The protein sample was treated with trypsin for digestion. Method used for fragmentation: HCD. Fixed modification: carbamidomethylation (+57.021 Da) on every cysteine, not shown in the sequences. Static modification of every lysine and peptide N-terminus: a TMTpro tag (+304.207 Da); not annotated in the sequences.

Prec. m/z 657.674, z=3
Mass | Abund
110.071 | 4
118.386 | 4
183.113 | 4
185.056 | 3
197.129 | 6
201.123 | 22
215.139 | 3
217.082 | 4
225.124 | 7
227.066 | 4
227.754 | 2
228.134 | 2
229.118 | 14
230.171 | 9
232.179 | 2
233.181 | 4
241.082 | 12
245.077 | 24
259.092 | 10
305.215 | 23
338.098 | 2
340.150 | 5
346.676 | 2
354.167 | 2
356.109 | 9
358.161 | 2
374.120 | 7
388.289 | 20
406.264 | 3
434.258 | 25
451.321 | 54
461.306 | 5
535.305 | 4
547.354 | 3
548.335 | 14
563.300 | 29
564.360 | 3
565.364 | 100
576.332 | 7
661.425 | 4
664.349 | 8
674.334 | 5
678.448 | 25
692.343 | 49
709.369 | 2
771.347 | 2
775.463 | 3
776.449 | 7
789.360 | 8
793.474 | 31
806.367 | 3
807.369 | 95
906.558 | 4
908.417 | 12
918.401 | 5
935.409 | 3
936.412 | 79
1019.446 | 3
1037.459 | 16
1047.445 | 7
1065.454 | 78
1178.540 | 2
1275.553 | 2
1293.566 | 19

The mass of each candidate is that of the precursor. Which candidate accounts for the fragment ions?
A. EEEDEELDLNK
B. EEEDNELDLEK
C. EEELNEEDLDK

Final answer: A, EEEDEELDLNK.

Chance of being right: 99%
Ion assignments: 201.123 -> internal LD-CO, 217.082 -> internal ED-CO, 227.066 -> internal ED-H2O, 228.134 -> internal LN, 229.118 -> internal LD, 241.082 -> internal EE-H2O, 245.077 -> internal ED, 259.092 -> internal EE, 305.215 -> whole tag, 340.150 -> internal ELD-H2O, 356.109 -> internal EED-H2O, 358.161 -> internal ELD, 374.120 -> internal EED, 406.264 -> a1, 434.258 -> b1, 451.321 -> y1, 535.305 -> a2, 547.354 -> y2-H2O, 548.335 -> y2-NH3, 563.300 -> b2, 565.364 -> y2, 661.425 -> y3-NH3, 664.349 -> a3, 674.334 -> b3-H2O, 678.448 -> y3, 692.343 -> b3, 775.463 -> y4-H2O, 776.449 -> y4-NH3, 789.360 -> b4-H2O, 793.474 -> y4, 807.369 -> b4, 906.558 -> y5, 908.417 -> a5, 918.401 -> b5-H2O, 936.412 -> b5, 1037.459 -> a6, 1047.445 -> b6-H2O, 1065.454 -> b6, 1178.540 -> b7, 1275.553 -> b8-H2O, 1293.566 -> b8